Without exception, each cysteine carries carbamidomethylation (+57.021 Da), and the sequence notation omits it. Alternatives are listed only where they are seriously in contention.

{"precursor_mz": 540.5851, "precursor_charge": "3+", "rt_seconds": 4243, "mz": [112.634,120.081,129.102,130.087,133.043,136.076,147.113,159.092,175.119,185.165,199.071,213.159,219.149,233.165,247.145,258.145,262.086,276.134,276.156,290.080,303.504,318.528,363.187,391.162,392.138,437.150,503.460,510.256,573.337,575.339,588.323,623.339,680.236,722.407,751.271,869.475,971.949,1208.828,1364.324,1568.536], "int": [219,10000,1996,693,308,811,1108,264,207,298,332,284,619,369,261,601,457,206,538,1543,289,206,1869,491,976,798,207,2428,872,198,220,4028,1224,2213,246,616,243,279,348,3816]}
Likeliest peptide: CEFQDAFVLFSEK, confident
Mods: only the fixed ones
Formula: C74H106N16O23S
Theoretical neutral mass: 1618.7337 Da
Precursor mass error: -0.2 ppm
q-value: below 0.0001
Observed mass: 1618.733 Da
Peaks accounted for: 120.081 = imm(F) | 129.102 = y1-18 | 130.087 = y1-17 | 133.043 = a1 | 147.113 = y1 | 185.165 = internal VL-28 | 213.159 = internal VL | 219.149 = internal FV-28 | 247.145 = internal FV | 258.145 = y2-18 | 262.086 = a2 | 276.134 = internal FQ | 276.156 = y2 | 290.080 = b2 | 363.187 = y3 | 391.162 = internal FQD | 437.150 = b3 | 510.256 = y4 | 623.339 = y5 | 680.236 = b5 | 722.407 = y6 | 751.271 = b6 | 869.475 = y7

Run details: The sample was sourced from Schistosoma mansoni. Experimental condition: material: esophageal fragment; time: adult, 45 days after mouse infection. Digest: trypsin.